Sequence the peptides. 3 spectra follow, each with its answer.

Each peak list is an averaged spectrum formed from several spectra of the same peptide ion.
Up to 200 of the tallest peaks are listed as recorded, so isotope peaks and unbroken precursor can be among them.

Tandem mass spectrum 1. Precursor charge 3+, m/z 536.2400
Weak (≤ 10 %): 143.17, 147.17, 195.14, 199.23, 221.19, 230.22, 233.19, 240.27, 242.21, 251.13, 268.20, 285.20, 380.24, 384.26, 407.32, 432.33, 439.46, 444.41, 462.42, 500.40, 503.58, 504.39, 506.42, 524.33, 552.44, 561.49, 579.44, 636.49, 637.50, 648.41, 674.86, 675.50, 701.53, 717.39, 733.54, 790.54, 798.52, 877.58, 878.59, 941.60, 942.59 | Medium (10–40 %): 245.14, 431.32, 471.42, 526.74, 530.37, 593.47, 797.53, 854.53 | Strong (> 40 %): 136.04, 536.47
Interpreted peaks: y1 = 147.17 | y3 = 431.32 | y4 = 530.37 | y7 = 797.53 | y8 = 854.53 | y9 = 941.60 | y9++ = 471.42 | y11++ = 593.47 | y12++ = 674.86 | imm(Y) = 136.04 | y3 M+1 = 432.33 | y7 M+1 = 798.52 | y9 M+1 = 942.59
Peptide call: EEYDESGPGIVHM(+15.99)K
Probability: 0.99
Mods: oxidation on M13

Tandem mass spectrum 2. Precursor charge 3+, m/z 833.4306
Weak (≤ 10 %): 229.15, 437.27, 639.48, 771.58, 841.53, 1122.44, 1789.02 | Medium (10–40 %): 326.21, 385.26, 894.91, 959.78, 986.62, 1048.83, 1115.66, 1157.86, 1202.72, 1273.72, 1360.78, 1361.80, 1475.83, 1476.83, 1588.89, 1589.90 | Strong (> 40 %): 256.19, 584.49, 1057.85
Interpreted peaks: y5 = 584.49 | y8 = 986.62 | y9 = 1115.66 | y10 = 1202.72 | y11 = 1273.72 | y12 = 1360.78 | y13 = 1475.83 | y14 = 1588.89 | y16 = 1789.02 | y16++ = 894.91 | y17++ = 959.78 | y19++ = 1057.85 | y20++ = 1122.44 | y21++ = 1157.86 | b3 = 256.19 | b4 = 385.26 | y19-H2O++ = 1048.83 | y12 M+1 = 1361.80 | y13 M+1 = 1476.83 | y14 M+1 = 1589.90
Peptide call: ALAEPVESLLDSASEDTWPAIRK
Probability: 0.99
Mods: none

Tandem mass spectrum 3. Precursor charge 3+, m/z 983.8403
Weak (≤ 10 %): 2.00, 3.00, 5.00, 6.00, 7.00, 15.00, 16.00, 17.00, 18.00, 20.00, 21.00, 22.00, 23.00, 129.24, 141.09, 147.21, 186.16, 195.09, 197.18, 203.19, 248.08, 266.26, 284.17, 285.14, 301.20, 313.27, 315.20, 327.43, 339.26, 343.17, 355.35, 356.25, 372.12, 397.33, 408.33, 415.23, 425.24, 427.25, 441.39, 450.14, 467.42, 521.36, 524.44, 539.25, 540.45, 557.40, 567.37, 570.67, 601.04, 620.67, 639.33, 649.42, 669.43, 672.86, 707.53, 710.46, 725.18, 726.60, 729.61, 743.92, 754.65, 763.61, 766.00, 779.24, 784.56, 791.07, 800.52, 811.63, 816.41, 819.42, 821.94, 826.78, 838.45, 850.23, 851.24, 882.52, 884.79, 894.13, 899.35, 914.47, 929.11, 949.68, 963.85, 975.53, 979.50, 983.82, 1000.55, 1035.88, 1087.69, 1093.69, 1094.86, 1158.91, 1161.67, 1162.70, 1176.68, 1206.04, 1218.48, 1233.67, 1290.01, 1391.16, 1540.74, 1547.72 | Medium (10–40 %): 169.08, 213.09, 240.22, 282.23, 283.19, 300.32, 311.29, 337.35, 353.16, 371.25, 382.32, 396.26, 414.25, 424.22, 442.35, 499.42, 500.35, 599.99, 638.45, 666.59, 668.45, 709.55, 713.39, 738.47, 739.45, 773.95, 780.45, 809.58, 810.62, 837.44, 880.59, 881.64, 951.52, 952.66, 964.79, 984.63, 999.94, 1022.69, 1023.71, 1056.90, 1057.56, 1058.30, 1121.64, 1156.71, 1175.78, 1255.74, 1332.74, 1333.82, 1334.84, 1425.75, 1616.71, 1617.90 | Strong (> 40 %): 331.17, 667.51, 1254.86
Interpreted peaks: y1 = 147.21 | y3 = 331.17 | y5 = 499.42 | y7 = 667.51 | y8 = 738.47 | y9 = 809.58 | y10 = 880.59 | y11 = 951.52 | y12 = 1022.69 | y13 = 1093.69 | y16 = 1332.74 | y24++ = 1056.90 | y26++ = 1156.71 | y28++ = 1254.86 | y30++ = 1333.82 | b2 = 169.08 | b4 = 371.25 | b5 = 442.35 | b6 = 539.25 | b7 = 638.45 | b8 = 709.55 | b20++ = 929.11 | b21++ = 964.79 | b23++ = 1035.88 | y3-H2O = 313.27 | y7-H2O = 649.42 | b3-H2O = 266.26 | b4-H2O = 353.16 | b5-H2O = 424.22 | b6-H2O = 521.36 | b17-H2O++ = 800.52 | a2 = 141.09 | a5 = 414.25 | b4 M+1 = 372.12 | y5 M+1 = 500.35 | b7 M+1 = 639.33 | b8 M+1 = 710.46 | y8 M+1 = 739.45 | y9 M+1 = 810.62 | y11 M+1 = 952.66 | y13 M+1 = 1094.86
Peptide call: APDSAPVAQ(+0.98)PPRESAAAPAAAAAAAAPAPAPSK
Probability: 0.99
Mods: deamidation on Q9

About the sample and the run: Origin (species): Zea mays. Fragmentation by HCD. Low-resolution MS/MS; allow 0.5 m/z on fragment masses.